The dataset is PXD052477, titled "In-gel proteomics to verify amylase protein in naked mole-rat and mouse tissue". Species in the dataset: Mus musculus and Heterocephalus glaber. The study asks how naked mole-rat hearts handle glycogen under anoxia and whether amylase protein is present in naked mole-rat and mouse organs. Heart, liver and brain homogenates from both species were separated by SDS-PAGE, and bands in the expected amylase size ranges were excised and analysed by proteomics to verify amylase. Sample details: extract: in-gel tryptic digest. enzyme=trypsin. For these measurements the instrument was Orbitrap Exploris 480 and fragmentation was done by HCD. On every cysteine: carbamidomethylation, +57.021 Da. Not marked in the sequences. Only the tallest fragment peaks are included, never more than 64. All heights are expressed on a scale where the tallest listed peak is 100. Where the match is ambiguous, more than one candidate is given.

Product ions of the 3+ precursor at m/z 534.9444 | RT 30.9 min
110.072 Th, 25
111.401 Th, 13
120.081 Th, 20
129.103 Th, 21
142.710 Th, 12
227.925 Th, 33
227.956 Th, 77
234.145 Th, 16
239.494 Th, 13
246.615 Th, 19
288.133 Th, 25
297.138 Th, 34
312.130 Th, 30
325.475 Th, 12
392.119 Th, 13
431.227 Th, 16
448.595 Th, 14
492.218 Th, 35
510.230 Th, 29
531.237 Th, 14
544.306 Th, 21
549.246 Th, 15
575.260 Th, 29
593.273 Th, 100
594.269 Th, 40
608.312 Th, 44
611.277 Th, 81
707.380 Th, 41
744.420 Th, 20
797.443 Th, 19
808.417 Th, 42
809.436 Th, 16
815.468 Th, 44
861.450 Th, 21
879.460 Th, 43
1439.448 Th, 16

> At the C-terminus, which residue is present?
That is lysine (K).

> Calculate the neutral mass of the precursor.
1601.811 Da = 3 × (m/z − 1.00728).

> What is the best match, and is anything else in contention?
HSSPTTIATVM[Oxidation]NLSK [0.99]

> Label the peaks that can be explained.
234.15 [y2] | 608.31 [y5] | 707.38 [y6] | 808.42 [y7] | 879.46 [y8] | 312.13 [b3] | 510.23 [b5] | 611.28 [b6] | 129.10 [y1-H2O] | 544.31 [y5-CH4SO] | 744.42 [y7-CH4SO] | 861.45 [y8-H2O] | 431.23 [y8-H2O²⁺] | 492.22 [b5-H2O] | 246.62 [b5-H2O²⁺] | 593.27 [b6-H2O] | 297.14 [b6-H2O²⁺] | 110.07 [imm H]

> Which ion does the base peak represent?
m/z 593.273 represents b6-H2O, namely the first 6 residues (HSSPTT), charge 1+ after loss of water.